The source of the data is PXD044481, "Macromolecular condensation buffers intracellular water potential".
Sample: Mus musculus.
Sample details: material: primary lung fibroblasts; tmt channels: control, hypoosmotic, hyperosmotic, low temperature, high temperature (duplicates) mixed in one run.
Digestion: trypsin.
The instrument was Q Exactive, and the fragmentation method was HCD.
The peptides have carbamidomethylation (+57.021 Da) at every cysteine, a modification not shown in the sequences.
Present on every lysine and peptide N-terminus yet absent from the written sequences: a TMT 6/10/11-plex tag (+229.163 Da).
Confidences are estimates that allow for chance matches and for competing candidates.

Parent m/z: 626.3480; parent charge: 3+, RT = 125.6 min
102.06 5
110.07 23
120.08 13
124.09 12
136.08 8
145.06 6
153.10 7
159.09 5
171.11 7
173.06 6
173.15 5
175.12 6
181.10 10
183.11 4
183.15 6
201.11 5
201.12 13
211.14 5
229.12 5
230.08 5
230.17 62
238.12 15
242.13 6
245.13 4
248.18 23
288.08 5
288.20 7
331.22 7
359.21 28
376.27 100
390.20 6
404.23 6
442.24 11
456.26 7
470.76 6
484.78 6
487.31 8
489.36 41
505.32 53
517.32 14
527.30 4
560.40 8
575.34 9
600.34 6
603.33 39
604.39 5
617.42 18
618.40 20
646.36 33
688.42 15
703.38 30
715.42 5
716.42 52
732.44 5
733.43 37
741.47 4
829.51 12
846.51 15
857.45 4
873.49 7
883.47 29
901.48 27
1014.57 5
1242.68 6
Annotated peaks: 376.27 y1, 230.17 cleaved tag, 716.42 b4, 489.36 y2, 603.33 b3, 359.21 b1, 617.42 y4, 688.42 a4, 120.08 immonium F, 829.51 b5, 575.34 a3, 560.40 y3, 456.26 b2, 331.22 a1, 288.08 int. GDD, 715.42 y5-NH3, 230.08 int. GGD, 732.44 y5, 102.06 immonium E
Rank 1: EPFLLSGGDDGALK, very strong
Calculated mass: 1876.0348 Da; Precursor error: -6.7 ppm; Bond coverage: 10 of 13; Order taken from the database: S6-D9